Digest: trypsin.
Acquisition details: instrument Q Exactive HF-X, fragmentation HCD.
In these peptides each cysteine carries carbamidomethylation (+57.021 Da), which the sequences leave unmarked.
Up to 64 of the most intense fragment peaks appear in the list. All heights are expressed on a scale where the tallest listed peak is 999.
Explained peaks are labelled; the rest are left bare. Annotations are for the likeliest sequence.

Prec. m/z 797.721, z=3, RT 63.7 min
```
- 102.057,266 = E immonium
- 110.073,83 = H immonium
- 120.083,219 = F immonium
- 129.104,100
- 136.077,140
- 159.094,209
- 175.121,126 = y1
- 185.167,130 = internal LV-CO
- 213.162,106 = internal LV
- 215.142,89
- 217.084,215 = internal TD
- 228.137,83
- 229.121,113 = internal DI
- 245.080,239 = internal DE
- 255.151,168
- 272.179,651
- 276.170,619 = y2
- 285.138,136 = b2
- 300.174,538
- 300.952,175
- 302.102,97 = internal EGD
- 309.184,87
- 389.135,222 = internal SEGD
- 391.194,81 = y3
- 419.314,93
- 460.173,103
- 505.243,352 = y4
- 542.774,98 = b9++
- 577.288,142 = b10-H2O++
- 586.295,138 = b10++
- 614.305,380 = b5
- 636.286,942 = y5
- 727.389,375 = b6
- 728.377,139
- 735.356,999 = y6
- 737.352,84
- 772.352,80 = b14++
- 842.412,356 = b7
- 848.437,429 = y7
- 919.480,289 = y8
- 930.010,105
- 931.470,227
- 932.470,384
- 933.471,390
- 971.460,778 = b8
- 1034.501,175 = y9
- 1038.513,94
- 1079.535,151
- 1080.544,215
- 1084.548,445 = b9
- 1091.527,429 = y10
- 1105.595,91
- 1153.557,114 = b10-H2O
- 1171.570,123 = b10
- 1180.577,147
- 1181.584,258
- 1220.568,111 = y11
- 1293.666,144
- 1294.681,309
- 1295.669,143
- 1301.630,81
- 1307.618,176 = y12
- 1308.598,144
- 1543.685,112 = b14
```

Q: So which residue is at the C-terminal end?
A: Arginine, i.e. R.

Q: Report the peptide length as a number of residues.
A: 21 residues in total.

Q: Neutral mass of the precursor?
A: From (m/z − 1.00728) × 3 we get 2390.141 Da.

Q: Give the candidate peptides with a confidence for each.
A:
  HFTDILDELSEGDALVMNDTR (99%)